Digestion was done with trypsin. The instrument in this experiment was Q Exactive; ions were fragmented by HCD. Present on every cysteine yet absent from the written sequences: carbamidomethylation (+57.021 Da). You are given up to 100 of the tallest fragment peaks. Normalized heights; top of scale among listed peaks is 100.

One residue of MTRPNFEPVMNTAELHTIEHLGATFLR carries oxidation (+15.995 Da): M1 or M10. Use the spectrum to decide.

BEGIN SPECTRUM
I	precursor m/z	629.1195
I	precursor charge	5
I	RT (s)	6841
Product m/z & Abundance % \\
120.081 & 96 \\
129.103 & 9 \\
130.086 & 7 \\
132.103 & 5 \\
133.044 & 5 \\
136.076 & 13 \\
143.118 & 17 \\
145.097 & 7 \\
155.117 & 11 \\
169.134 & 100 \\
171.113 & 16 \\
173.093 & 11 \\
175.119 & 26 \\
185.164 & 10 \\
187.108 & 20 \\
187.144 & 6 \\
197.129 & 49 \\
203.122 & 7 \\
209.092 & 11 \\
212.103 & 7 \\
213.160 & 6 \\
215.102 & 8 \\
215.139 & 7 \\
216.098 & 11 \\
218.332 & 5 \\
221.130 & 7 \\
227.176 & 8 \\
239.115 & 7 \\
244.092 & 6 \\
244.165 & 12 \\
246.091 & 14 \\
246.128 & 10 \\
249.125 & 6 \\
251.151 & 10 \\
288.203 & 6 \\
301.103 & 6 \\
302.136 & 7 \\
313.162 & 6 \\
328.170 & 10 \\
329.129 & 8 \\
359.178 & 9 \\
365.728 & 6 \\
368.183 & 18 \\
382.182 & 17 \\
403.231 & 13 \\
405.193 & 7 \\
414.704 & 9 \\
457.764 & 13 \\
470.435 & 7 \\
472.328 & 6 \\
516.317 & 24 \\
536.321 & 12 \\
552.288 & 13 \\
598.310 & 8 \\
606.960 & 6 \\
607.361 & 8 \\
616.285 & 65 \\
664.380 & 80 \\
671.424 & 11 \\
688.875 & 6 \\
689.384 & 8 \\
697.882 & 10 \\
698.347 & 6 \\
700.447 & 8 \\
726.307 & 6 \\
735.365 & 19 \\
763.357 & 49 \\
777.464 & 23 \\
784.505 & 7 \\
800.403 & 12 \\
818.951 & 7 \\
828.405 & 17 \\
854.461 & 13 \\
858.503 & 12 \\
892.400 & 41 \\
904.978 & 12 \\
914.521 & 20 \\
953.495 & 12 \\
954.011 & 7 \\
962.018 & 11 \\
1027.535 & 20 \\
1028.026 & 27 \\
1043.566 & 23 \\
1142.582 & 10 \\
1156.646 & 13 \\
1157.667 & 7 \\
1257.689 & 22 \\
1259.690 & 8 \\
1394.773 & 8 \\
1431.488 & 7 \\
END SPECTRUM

Site assignment: M1 (M[Oxidation]TRPNFEPVMNTAELHTIEHLGATFLR). b5 at 616.285, b6 at 763.357 and b7 at 892.400 can be matched with the modification on M1, but not with it on M10.

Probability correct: 99%
Annotation:
ion	m/z
immonium F	120.081
internal LG-CO	143.118
internal TA-CO	145.097
internal PV-CO	169.134
internal LG	171.113
internal TA	173.093
y1	175.119
internal TI-CO	187.144
internal PV	197.129
internal PN	212.103
internal TI	215.139
internal NT	216.098
internal TF-CO	221.130
internal HT	239.115
internal MN	246.091
internal TF	249.125
internal LH	251.151
y2	288.203
internal TAE	302.136
internal PVM	328.170
b6++	382.182
b3	405.193
y8++	457.764
y4	536.321
b5-CH4SO	552.288
y5	607.361
b5	616.285
y6	664.380
y12-H2O++	688.875
y12++	697.882
a6	735.365
b6	763.357
y7	777.464
y14++	818.951
b7-CH4SO	828.405
y15++	854.461
b7	892.400
y16++	904.978
y8	914.521
y17-NH3++	953.495
y17++	962.018
y18++	1027.535
y9	1043.566
y10	1156.646
y11	1257.689
y12	1394.773